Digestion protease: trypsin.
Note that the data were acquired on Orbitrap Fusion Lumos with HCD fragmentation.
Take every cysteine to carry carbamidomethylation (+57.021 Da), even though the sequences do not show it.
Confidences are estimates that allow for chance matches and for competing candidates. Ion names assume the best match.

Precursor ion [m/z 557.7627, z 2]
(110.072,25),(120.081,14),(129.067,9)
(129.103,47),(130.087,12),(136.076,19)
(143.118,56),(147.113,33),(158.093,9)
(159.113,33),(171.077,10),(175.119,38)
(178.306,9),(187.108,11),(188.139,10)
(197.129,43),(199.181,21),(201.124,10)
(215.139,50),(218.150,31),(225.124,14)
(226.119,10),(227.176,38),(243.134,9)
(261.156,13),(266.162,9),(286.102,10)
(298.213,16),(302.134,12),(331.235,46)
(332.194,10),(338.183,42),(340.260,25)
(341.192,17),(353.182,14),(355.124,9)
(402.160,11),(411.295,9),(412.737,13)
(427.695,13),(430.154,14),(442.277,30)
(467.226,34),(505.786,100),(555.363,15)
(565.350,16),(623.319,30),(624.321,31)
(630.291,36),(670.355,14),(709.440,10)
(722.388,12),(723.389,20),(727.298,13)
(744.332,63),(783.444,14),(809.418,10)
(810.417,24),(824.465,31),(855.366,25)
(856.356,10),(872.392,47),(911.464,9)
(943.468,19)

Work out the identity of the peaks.
m/z 175.119: y1
m/z 338.183: y2
m/z 467.226: y3
m/z 630.291: y4
m/z 744.332: y5
m/z 872.392: y6
m/z 243.134: b2
m/z 158.093: y1-NH3
m/z 855.366: y6-NH3
m/z 427.695: y6-H2O++
m/z 225.124: b2-H2O
m/z 353.182: b3-H2O
m/z 215.139: a2
m/z 136.076: immonium Y

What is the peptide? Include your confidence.
ELQNYEYR
Chance of being right: 99%

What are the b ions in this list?
b2.

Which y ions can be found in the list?
y1, y2, y3, y4, y5 and y6.